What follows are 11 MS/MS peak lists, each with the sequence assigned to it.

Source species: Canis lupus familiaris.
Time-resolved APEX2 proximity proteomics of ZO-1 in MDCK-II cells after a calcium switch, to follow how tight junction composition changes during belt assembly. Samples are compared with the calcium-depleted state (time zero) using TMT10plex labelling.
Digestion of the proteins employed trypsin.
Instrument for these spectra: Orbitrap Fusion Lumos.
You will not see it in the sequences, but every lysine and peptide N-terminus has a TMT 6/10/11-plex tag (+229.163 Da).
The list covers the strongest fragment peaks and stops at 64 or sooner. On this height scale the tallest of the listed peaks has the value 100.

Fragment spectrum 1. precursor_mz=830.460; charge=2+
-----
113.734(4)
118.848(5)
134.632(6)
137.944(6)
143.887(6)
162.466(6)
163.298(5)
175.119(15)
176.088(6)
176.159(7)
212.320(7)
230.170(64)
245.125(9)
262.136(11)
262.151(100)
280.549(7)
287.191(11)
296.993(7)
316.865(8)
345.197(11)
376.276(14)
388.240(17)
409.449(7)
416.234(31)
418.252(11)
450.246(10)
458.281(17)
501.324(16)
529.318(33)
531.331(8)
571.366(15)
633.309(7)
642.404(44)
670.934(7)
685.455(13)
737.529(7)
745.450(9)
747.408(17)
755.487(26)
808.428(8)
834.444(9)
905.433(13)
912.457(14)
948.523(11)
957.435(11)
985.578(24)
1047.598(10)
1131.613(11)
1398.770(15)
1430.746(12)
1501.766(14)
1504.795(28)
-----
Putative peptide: GEILLTELQGDSR - firm
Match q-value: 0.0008
Assignments: y1 175.119, y2 262.151, y8 905.433, b1 287.191, b2 416.234, b3 529.318, b4 642.404, b5 755.487, b7 985.578, b11 1398.770, y2-NH3 245.125, a2 388.240, a3 501.324, cleaved tag 230.170

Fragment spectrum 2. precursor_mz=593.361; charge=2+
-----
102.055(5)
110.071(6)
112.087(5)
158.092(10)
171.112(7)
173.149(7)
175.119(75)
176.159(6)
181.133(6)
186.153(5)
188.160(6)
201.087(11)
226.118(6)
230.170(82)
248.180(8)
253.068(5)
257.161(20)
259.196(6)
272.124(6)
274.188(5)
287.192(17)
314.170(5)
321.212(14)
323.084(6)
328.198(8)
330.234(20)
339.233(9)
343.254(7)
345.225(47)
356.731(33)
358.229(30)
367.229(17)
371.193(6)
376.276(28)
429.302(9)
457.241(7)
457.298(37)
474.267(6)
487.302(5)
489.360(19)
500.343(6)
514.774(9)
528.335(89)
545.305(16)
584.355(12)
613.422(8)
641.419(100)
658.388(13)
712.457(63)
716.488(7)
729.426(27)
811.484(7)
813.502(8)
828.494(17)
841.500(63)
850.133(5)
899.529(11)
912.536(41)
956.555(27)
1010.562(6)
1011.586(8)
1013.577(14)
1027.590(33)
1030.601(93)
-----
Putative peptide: GAVAIAEAVR - firm
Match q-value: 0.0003
Assignments: y1 175.119, y2 274.188, y3 345.225, y4 474.267, y5 545.305, y6 658.388, y7 729.426, y8 828.494, y9 899.529, b1 287.192, b2 358.229, b3 457.298, b4 528.335, b5 641.419, b6 712.457, b7 841.500, b8 912.536, y1-NH3 158.092, y2-NH3 257.161, y3-NH3 328.198, y4-NH3 457.241, a1 259.196, a2 330.234, a3 429.302, a4 500.343, a5 613.422, a7 813.502, precursor-H2O(2+) 584.355, int(AV) 171.112, int(AE) 201.087, int(AEA) 272.124, int(IAE) 314.170, int(AEAV) 371.193, imm E 102.055, imm R-NH3 112.087, cleaved tag 230.170

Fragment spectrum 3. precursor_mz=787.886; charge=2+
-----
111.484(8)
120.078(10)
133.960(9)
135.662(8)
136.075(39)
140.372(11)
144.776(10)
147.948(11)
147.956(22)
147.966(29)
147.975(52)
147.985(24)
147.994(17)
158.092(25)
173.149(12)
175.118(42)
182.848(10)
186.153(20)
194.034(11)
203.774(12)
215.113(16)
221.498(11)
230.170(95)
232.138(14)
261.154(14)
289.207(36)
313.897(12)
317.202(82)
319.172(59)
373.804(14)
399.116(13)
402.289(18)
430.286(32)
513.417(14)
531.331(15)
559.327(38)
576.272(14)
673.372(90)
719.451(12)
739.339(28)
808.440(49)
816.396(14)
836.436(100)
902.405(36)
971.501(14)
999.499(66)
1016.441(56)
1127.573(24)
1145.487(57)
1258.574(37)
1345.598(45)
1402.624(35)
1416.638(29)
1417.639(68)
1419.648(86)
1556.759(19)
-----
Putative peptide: SIENYYQESGR - firm
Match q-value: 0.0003
Assignments: y1 175.118, y2 232.138, y3 319.172, y5 576.272, y6 739.339, y7 902.405, y8 1016.441, y9 1145.487, y10 1258.574, b1 317.202, b2 430.286, b3 559.327, b4 673.372, b5 836.436, b6 999.499, y1-NH3 158.092, y2-NH3 215.113, a1 289.207, a2 402.289, a3 531.331, a5 808.440, a6 971.501, imm Y 136.075, cleaved tag 230.170

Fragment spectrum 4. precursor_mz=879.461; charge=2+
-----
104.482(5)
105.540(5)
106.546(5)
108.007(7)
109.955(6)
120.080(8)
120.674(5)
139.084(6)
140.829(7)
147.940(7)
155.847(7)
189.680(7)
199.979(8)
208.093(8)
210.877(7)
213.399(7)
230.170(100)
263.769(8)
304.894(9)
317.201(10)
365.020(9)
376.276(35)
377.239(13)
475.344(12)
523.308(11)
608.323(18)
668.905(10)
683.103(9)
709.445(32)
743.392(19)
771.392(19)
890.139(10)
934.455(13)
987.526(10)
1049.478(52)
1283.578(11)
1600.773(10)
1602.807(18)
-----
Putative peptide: FSSGYYDFSVK - firm
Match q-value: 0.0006
Assignments: y1 376.276, y2 475.344, y4 709.445, y6 987.526, b1 377.239, b4 608.323, b5 771.392, b6 934.455, b7 1049.478, b9 1283.578, a3 523.308, a5 743.392, imm F 120.080, cleaved tag 230.170

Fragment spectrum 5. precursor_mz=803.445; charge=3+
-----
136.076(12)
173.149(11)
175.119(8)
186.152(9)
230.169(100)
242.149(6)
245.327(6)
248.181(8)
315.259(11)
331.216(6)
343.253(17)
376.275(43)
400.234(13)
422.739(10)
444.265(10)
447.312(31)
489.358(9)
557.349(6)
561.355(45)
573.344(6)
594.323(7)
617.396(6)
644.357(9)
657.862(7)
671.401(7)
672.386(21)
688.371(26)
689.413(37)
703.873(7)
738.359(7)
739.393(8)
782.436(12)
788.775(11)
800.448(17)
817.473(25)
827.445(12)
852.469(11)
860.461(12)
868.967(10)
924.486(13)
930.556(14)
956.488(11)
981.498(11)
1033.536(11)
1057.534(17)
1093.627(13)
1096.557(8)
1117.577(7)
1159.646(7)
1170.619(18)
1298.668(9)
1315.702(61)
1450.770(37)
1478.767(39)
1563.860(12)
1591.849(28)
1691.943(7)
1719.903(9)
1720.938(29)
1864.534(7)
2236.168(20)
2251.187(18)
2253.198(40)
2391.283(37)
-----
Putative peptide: LTEDRETLQYLQQNAK - firm
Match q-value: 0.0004
Assignments: y1 376.275, y2 447.312, y3 561.355, y4 689.413, y5 817.473, y6 930.556, y7 1093.627, y12 1720.938, y15(2+) 1033.536, b1 343.253, b3 573.344, b4 688.371, b5(2+) 422.739, b8(2+) 594.323, b9 1315.702, b10 1478.767, b11 1591.849, b12 1719.903, b12(2+) 860.461, b13(2+) 924.486, y4-H2O 671.401, y4-NH3 672.386, y5-NH3 800.448, y12-NH3(2+) 852.469, b5-NH3 827.445, b6-NH3 956.488, b7-NH3 1057.534, b8-NH3 1170.619, b9-NH3 1298.668, a1 315.259, a10 1450.770, a11 1563.860, int(LQ) 242.149, imm Y 136.076, cleaved tag 230.169

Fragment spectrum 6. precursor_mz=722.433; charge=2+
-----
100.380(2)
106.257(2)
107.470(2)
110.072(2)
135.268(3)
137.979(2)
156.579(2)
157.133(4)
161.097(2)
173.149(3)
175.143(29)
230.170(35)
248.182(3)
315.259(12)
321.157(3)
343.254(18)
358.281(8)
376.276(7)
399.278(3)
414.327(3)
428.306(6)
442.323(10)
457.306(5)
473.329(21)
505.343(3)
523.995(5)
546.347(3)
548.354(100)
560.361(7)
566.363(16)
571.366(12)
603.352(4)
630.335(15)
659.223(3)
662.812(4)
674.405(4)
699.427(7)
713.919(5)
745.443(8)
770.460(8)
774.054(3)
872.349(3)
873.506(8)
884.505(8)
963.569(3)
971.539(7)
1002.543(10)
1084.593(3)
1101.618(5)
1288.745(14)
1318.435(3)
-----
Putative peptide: LVEQANSPK - firm
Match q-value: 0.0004
Assignments: y1 376.276, y2 473.329, y3 560.361, y4 674.405, y5 745.443, y6 873.506, y7 1002.543, y8 1101.618, b1 343.254, b2 442.323, b3 571.366, b4 699.427, b5 770.460, b6 884.505, b7 971.539, y8-NH3 1084.593, a1 315.259, a2 414.327, precursor-NH3(2+) 713.919, cleaved tag 230.170

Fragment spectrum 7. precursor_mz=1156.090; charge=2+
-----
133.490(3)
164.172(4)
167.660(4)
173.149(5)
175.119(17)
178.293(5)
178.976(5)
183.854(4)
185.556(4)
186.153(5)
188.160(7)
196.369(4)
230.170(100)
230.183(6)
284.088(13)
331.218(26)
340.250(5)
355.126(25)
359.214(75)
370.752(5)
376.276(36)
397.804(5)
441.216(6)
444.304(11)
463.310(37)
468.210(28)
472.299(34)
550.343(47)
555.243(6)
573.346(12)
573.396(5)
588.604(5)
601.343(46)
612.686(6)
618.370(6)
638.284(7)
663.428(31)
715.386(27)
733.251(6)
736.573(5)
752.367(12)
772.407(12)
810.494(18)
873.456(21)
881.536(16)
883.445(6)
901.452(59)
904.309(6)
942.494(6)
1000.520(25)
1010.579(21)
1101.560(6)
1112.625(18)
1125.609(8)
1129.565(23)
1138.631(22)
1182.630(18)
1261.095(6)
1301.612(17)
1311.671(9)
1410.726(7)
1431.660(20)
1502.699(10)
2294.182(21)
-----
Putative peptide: ELENGEVEGDEAFLSSK - firm
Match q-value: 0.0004
Assignments: y1 376.276, y2 463.310, y3 550.343, y4 663.428, y5 810.494, y6 881.536, y7 1010.579, y8 1125.609, y9 1182.630, y10 1311.671, y11 1410.726, b1 359.214, b2 472.299, b3 601.343, b4 715.386, b5 772.407, b6 901.452, b7 1000.520, b8 1129.565, b10 1301.612, b6-H2O 883.445, a1 331.218, a2 444.304, a3 573.346, a6 873.456, cleaved tag 230.170

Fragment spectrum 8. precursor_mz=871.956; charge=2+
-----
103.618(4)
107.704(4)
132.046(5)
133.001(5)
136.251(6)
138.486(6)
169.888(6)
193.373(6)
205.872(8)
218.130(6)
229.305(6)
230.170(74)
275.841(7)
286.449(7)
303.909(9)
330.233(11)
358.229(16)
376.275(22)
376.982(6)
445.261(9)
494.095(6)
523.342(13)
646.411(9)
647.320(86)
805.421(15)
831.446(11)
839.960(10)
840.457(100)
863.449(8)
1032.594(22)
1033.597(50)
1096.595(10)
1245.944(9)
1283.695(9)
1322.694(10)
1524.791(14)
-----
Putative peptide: QSSDPM[+15.9949]LSEFK - firm
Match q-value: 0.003
Assignments: y1 376.275, y2 523.342, y7 1096.595, b1 358.229, b2 445.261, b4 647.320, y7-CH4SO 1032.594, a1 330.233, precursor-CH4SO(2+) 839.960, precursor-NH3(2+) 863.449, cleaved tag 230.170

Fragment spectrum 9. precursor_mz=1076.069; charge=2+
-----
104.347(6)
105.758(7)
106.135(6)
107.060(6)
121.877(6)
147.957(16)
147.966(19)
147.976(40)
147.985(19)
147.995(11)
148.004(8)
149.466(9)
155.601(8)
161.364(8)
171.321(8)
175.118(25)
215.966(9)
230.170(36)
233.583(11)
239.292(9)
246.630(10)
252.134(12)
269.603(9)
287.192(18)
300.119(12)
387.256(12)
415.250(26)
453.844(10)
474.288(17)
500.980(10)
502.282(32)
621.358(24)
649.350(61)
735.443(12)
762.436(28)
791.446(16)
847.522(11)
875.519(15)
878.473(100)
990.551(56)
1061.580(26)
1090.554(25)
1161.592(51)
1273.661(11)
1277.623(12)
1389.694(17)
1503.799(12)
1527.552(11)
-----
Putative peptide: GQSFLIDAPDSPATLAYR - firm
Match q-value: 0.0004
Assignments: y1 175.118, y7 791.446, y8 878.473, y10 1090.554, y11 1161.592, y13 1389.694, b1 287.192, b2 415.250, b3 502.282, b4 649.350, b5 762.436, b6 875.519, b7 990.551, b8 1061.580, b10 1273.661, a2 387.256, a3 474.288, a4 621.358, a6 847.522, int(PDS) 300.119, cleaved tag 230.170

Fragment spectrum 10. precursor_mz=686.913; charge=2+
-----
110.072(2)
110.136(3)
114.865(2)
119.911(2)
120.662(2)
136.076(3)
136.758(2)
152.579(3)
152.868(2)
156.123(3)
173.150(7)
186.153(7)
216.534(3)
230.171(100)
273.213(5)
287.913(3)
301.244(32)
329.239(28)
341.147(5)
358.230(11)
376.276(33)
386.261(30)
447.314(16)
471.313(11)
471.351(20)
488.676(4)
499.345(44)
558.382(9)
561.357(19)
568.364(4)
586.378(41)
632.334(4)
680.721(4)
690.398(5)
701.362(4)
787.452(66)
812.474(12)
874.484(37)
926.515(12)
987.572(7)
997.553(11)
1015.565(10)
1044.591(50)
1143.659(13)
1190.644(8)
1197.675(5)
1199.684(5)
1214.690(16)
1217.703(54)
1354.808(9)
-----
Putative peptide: VGLSPENAK - firm
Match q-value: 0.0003
Assignments: y1 376.276, y2 447.314, y3 561.357, y4 690.398, y5 787.452, y6 874.484, y7 987.572, y8 1044.591, b1 329.239, b2 386.261, b3 499.345, b4 586.378, b6 812.474, b7 926.515, b8 997.553, b4-H2O 568.364, a1 301.244, a3 471.351, a4 558.382, int(PEN) 341.147, cleaved tag 230.171

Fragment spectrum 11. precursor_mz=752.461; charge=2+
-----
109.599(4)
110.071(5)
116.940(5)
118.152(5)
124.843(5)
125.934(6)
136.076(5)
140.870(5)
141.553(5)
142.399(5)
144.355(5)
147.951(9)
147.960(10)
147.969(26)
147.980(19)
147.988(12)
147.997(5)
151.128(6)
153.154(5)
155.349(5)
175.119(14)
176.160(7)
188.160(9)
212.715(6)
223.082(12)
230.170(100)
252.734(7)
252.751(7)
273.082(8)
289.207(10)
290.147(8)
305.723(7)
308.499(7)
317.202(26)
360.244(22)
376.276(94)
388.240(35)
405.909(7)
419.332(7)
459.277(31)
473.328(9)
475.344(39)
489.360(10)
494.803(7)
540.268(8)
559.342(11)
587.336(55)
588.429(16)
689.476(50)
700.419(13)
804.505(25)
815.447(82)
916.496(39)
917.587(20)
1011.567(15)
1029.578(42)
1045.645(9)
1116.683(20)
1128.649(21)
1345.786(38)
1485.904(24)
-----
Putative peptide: SAAQLDTLVK - firm
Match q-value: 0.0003
Assignments: y1 376.276, y2 475.344, y3 588.429, y4 689.476, y5 804.505, y6 917.587, y7 1045.645, y8 1116.683, b1 317.202, b2 388.240, b3 459.277, b4 587.336, b5 700.419, b6 815.447, b7 916.496, b8 1029.578, b9 1128.649, b8-H2O 1011.567, a1 289.207, a2 360.244, a4 559.342, cleaved tag 230.170